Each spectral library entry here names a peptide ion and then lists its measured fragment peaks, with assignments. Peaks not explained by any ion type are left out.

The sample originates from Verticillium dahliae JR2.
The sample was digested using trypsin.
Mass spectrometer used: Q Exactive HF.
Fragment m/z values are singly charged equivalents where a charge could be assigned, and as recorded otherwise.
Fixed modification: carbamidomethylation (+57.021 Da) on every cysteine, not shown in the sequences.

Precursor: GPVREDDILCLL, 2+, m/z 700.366
133.043 31 imm C(cam)
155.081 6 b2
245.187 32 y2
405.213 8 y3
410.251 4 b4
654.318 15 b6
769.349 69 b7
882.432 83 b8
967.524 25 a9
995.516 100 b9
1155.540 49 b10
Estimated probability: 0.99